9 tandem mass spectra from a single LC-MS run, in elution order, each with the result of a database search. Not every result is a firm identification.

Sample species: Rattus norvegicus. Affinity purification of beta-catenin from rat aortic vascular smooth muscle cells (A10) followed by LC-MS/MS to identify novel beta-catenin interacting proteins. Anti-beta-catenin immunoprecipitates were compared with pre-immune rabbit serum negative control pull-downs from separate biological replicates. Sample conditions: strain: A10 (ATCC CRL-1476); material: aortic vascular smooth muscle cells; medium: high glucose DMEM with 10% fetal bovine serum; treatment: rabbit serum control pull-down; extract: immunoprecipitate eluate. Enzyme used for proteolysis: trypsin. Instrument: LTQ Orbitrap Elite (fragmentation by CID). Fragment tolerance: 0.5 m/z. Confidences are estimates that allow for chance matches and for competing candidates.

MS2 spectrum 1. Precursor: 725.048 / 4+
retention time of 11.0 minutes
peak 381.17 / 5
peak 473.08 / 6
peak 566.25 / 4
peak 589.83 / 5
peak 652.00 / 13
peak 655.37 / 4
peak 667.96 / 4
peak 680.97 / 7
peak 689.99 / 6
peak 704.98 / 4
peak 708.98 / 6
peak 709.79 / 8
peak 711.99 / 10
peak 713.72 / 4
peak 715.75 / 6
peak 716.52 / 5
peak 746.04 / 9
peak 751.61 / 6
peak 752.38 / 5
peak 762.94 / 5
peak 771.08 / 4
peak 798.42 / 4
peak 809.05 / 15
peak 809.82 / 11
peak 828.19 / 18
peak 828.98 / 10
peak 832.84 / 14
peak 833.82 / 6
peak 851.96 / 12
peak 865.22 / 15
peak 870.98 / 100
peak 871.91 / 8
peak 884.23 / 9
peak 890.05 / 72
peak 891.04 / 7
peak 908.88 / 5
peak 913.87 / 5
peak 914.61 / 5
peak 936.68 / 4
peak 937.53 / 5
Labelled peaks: 381.17 = y3; 652.00 = y13++; 851.96 = y19++; 908.88 = y21++; 937.53 = y22++; 809.05 = y28+++; 832.84 = y29+++; 870.98 = y30+++; 473.08 = b4; 762.94 = b18++; 798.42 = b19++; 884.23 = b22++
ID: [+57.0215]-TENAGDQHGGGGGGGSGAAGGGGGENYDDPHK (prob. 20%) or TENAGDQH[+57.0215]GGGGGGGSGAAGGGGGENYDDPHK (prob. 5%)
The site of the modification is ambiguous.

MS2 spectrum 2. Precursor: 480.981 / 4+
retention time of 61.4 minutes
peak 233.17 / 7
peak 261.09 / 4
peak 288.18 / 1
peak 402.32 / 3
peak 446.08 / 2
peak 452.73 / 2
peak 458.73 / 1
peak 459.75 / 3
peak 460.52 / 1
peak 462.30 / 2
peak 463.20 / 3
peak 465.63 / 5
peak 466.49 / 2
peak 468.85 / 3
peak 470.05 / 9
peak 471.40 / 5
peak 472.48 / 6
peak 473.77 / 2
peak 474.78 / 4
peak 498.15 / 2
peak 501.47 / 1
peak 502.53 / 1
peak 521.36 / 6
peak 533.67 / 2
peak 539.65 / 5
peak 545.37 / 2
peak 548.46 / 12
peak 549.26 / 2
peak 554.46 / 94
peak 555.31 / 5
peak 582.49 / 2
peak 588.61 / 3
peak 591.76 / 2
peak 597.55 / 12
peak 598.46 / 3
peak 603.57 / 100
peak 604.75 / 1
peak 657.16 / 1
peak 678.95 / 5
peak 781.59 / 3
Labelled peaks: 402.32 = y3; 781.59 = y13++; 554.46 = y14+++; 261.09 = b2; 678.95 = b12++; 597.55 = y15-H2O+++; 233.17 = a2; 548.46 = y14-H2O+++ or y4-NH3; 603.57 = y15+++ or y9++
ID: IFVGGIKEDTEEYNLR with a calcium ion in place of two protons (+37.947 Da); the site is not settled (prob. 90%)

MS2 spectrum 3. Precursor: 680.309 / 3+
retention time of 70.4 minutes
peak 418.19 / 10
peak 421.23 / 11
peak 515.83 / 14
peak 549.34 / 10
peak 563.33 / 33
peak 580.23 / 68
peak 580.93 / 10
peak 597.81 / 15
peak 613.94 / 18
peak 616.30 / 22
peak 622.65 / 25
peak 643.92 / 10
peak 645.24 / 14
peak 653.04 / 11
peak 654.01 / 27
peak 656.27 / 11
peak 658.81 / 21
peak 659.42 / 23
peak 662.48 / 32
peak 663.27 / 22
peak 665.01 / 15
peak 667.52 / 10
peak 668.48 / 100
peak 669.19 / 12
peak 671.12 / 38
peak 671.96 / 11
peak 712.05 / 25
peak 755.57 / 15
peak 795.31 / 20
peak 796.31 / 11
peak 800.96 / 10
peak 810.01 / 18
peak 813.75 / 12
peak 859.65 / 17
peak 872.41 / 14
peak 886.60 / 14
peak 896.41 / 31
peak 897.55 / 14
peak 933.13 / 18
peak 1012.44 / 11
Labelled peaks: 421.23 = y3; 795.31 = y6; 896.41 = y7; 872.41 = b6; 515.83 = b8++; 810.01 = b13++; 859.65 = b14++; 933.13 = b15++; 662.48 = y5-H2O; 563.33 = b9-H2O++; 613.94 = b10-H2O++; 800.96 = b13-H2O++; 668.48 = y11-H2O++ or b5-H2O; 796.31 = y6 isotope; 897.55 = y7 isotope
ID: [+57.0215]-SHFEQWGTLTDC[+57.0215]VVM[+15.9949]R (prob. 30%) or SH[+57.0215]FEQWGTLTDC[+57.0215]VVM[+15.9949]R (prob. 5%)
The site of the modification is ambiguous.

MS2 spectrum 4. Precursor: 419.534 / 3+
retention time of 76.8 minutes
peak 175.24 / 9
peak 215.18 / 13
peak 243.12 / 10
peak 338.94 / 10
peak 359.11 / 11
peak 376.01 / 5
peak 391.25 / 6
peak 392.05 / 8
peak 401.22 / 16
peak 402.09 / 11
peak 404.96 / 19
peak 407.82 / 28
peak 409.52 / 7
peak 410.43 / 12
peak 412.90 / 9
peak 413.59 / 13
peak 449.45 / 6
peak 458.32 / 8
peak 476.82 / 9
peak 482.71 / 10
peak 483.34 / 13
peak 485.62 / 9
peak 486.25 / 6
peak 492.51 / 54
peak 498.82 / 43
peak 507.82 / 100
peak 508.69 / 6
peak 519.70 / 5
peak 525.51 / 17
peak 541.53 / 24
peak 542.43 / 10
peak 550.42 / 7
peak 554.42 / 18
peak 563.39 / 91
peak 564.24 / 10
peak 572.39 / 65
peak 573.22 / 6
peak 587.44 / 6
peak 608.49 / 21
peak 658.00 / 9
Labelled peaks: 175.24 = y1; 458.32 = y7++; 507.82 = y8++; 572.39 = y9++; 243.12 = b2; 498.82 = y8-H2O++; 563.39 = y9-H2O++; 215.18 = a2 or y3++; 413.59 = prec-H2O+++
ID: IEVIEIMTDR plus a calcium ion in place of two protons (+37.947 Da), site not determined (prob. 90%)

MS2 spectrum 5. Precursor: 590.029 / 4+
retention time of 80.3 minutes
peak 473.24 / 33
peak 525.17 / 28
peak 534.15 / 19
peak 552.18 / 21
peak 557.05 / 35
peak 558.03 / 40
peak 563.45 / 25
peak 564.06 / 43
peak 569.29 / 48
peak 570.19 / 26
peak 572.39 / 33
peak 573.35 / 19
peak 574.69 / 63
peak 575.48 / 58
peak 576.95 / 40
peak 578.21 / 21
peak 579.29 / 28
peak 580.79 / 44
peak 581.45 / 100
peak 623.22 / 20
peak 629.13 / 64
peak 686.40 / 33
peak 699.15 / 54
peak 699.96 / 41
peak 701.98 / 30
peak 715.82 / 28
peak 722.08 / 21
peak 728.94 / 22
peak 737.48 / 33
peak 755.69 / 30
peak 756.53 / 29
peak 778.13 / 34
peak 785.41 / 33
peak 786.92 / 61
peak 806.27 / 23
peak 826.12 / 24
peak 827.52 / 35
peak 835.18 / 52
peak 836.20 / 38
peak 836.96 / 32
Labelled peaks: 473.24 = y4; 686.40 = y6; 785.41 = y7; 572.39 = y10++; 806.27 = y14++; 835.18 = y15++; 737.48 = b13++; 786.92 = b14++; 563.45 = y10-H2O++
ID: GHFEAFGTLTDC[+57.0215]VVVVNPQTK, carrying a calcium ion in place of two protons (+37.947 Da) at an undetermined site (prob. 40%)

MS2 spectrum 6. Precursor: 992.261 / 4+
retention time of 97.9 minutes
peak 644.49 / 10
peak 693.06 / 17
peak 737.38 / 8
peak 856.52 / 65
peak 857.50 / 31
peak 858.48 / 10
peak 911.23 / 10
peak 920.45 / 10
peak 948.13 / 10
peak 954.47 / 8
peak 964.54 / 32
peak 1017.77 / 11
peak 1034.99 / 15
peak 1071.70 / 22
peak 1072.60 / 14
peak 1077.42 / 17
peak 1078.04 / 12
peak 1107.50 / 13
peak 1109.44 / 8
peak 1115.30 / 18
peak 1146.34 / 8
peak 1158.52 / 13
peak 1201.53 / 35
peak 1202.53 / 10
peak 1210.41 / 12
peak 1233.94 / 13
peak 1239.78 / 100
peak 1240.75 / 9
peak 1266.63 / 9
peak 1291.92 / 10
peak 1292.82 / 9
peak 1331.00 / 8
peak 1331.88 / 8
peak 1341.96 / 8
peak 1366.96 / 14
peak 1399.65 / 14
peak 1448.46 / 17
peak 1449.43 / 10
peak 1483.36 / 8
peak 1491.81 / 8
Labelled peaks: 644.49 = y6; 856.52 = y8; 1071.70 = y10; 693.06 = y13++; 920.45 = y17++; 1017.77 = y18++; 1146.34 = y20++; 1210.41 = y21++; 1266.63 = y22++; 1331.00 = y23++; 1077.42 = y28+++; 1115.30 = y29+++; 1239.78 = y32+++; 737.38 = b6; 1107.50 = b9; 1291.92 = b21++; 1448.46 = b24++; 1491.81 = b25++; 857.50 = y8 isotope; 1072.60 = y10 isotope
ID: LHDEEIQELQAQIQEQH[+57.0215]VQIDVDVSKPDLTAALR (prob. 60%) or LHDEEIQELQAQIQE[+57.0215]QHVQIDVDVSKPDLTAALR (prob. 15%) or LHDEEIQELQAQIQEQHVQID[+57.0215]VDVSKPDLTAALR (prob. 5%)
The site of the modification is ambiguous.

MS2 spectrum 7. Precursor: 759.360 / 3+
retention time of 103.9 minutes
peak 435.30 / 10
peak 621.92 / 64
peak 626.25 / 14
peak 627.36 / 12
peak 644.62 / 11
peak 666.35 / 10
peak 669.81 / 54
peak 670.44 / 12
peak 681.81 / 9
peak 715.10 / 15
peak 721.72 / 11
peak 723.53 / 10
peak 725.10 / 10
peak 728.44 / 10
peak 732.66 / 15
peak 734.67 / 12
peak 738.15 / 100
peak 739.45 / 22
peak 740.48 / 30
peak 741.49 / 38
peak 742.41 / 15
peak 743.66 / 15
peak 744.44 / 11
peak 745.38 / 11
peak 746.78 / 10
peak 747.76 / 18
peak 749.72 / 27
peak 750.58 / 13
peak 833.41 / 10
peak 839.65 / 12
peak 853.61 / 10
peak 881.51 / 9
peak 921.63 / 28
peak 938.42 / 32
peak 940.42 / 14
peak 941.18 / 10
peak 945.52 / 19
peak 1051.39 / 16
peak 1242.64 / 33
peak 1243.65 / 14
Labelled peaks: none
ID: no confident match

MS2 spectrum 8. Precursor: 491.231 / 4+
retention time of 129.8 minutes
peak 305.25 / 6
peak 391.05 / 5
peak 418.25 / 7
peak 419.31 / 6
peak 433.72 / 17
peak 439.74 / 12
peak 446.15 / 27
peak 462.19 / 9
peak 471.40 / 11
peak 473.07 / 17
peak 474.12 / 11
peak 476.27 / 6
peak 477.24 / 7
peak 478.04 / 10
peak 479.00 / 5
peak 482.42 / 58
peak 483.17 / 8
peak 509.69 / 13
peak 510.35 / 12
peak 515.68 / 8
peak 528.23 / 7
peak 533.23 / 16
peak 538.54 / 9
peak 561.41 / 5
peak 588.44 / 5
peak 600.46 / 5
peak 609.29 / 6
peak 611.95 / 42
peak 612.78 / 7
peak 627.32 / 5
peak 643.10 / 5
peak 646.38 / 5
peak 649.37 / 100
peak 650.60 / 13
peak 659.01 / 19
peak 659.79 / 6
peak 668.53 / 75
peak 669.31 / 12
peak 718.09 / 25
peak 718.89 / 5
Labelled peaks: 418.25 = y4; 533.23 = y5; 646.38 = y6; 538.54 = y9++; 611.95 = y10++; 668.53 = y11++; 718.09 = y12++; 528.23 = b5; 627.32 = b6; 659.01 = b11++; 609.29 = b6-H2O
ID: QAAPC[+57.0215]VLFFDELDSIAK with a calcium ion in place of two protons (+37.947 Da); the site is not settled (prob. 40%)

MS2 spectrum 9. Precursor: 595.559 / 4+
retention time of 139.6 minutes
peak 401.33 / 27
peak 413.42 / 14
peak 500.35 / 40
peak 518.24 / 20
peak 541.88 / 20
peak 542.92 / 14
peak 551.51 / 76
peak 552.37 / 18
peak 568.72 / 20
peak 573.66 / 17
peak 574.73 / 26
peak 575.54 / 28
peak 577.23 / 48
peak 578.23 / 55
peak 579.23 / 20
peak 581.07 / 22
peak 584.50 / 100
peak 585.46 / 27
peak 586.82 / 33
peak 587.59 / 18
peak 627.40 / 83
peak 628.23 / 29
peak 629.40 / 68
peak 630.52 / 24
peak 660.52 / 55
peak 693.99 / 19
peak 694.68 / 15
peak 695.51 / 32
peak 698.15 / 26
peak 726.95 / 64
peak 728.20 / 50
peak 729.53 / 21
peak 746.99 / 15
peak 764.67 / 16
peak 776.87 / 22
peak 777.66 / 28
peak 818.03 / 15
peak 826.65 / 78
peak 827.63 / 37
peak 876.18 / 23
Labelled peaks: 401.33 = y3; 500.35 = y4; 629.40 = y5; 693.99 = y18+++; 726.95 = y19+++; 695.51 = b13++; 776.87 = b14++; 826.65 = b15++; 876.18 = b16++; 630.52 = y5 isotope
ID: SNVKPNSGELDPLYVVEVLLR, carrying a calcium ion in place of two protons (+37.947 Da) at an undetermined site (prob. 90%)
Protein's organism: Rattus norvegicus